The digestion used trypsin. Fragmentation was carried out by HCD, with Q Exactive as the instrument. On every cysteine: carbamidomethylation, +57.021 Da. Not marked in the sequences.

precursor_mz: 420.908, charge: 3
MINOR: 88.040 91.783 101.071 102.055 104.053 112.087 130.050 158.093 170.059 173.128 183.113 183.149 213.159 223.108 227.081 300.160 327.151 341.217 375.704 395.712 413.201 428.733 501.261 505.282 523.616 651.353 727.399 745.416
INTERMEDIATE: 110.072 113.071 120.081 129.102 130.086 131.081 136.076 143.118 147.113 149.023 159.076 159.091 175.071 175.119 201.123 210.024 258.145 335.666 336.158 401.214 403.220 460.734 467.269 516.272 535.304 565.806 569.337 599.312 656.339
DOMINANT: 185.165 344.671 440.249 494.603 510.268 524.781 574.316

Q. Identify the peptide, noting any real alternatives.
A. LVDRLETMRK (prob. 0.99)

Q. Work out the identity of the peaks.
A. 88.040 is imm D, 102.055 is imm E, 104.053 is imm M, 112.087 is imm R-NH3, 129.102 is y1-H2O, 130.086 is y1-NH3, 147.113 is y1, 185.165 is a2, 213.159 is b2, 467.269 is y7^2, 516.272 is y8-NH3^2, 524.781 is y8^2, 535.304 is y4, 565.806 is y9-NH3^2, 574.316 is y9^2

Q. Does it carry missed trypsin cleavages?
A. Count: 2. Location: after R4 and R9.

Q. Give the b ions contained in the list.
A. b2.

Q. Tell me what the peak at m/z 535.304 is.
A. m/z 535.304 is labelled y4, which refers to the last 4 residues (TMRK), charge 1+.

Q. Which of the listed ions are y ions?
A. y1, y4, y7, y8 and y9.